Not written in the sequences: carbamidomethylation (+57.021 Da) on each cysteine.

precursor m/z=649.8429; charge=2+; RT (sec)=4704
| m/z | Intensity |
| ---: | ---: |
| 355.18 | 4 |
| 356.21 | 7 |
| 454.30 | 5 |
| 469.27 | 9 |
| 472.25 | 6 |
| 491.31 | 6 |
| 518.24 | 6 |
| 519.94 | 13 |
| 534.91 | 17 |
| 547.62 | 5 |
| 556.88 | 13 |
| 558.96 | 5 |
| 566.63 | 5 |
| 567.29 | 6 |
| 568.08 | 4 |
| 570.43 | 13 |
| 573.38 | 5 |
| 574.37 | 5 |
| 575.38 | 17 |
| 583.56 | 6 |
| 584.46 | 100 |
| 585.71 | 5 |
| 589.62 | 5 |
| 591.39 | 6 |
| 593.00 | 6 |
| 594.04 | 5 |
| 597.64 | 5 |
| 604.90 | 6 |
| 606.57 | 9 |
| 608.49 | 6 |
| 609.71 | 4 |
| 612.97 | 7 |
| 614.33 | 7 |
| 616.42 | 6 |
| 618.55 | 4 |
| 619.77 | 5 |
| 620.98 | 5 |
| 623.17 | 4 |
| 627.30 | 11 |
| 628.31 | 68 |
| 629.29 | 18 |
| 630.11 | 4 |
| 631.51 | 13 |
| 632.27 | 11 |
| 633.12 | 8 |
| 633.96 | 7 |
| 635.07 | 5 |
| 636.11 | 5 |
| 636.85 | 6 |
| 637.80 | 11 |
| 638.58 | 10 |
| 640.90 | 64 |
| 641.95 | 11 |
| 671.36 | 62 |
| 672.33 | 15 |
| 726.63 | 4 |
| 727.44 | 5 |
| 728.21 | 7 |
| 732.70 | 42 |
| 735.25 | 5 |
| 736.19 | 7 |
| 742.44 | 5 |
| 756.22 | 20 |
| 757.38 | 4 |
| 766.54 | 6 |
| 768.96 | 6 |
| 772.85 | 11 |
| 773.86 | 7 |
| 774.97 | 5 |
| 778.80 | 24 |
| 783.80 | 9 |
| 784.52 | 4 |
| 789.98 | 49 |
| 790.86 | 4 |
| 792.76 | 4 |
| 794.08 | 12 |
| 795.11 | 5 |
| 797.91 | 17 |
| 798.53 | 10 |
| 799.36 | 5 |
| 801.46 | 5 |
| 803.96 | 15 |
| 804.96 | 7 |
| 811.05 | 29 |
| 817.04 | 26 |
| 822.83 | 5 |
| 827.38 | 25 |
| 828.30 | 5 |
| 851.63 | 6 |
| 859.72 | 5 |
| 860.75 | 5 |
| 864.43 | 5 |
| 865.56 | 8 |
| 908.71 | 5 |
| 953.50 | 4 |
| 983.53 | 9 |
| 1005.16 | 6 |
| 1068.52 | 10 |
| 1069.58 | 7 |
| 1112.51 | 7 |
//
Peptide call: SVEGVRPPMDVL
ID confidence: 0.99
PTMs: none; Matched intensity: 39%; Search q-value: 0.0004; Measured neutral mass: 1297.671 Da; Stretches of unproven order: G4-V5, P7-M9
Peak labels: b4-H2O = 355.18; b5-H2O = 454.30; b5 = 472.25; b10++ = 534.91; y10++ = 556.88; b11++ = 584.46; y11++ = 606.57; b6 = 628.31; b6 isotope = 629.29; prec-H2O++ = 640.90; y6 = 671.36; y6 isotope = 672.33; y7 = 827.38; y7 isotope = 828.30; b9 = 953.50; y9 = 983.53; b10 = 1068.52; b10 isotope = 1069.58; y10 = 1112.51

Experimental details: The sample was sourced from Homo sapiens. Immunoprecipitation with anti-THP+EHP antibody; urea denaturation, TCEP reduction, chloroacetamide alkylation, PNGase F deglycosylation, trypsin/LysC or chymotrypsin digestion, C18 cleanup; Orbitrap Fusion Lumos (CID or EThcD) or Exploris 480 with FAIMS. Digested with chymotrypsin. Ion dissociation was performed by CID. The fragment scans are low resolution (about ±0.5 m/z).